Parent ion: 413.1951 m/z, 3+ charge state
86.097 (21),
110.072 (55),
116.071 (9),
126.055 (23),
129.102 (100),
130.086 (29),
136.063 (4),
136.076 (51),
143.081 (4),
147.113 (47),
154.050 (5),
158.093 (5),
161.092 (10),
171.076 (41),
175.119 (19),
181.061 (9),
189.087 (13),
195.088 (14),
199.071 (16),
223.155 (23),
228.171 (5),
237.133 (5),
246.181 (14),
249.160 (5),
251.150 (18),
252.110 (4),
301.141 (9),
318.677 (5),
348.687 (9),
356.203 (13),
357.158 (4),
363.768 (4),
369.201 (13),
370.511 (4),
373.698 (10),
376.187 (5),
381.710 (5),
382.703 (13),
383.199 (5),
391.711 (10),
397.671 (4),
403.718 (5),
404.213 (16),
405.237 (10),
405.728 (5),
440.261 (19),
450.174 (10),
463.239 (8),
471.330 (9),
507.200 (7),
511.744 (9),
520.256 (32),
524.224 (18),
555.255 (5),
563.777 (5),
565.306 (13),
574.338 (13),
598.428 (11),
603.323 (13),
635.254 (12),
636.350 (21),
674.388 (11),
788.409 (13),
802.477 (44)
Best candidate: [-17.0265]-QSGGHGQYGHVK, probability 0.99
Modified residues: cyclisation to pyroglutamate on the N-terminus | Chemical formula: C53H76N18O17 | Error: -0.1 ppm | Explained intensity: 54% | Bonds covered: 9 of 11
Interpreted peaks:
129.102 y1-H2O
110.072 immonium H
136.076 immonium Y
147.113 y1
171.076 a2
520.256 y10++
130.086 y1-NH3
440.261 y4
199.071 b2
246.181 y2
195.088 GH internal
788.409 y7
603.323 y5
635.254 b7
450.174 b5
511.744 y10-NH3++
181.061 b2-H2O
463.239 y8++
507.200 b6
563.777 y11++
228.171 y2-H2O
376.187 y11+++
555.255 y11-NH3++
237.133 HV internal
252.110 GGH internal

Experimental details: Digestion of the proteins employed trypsin.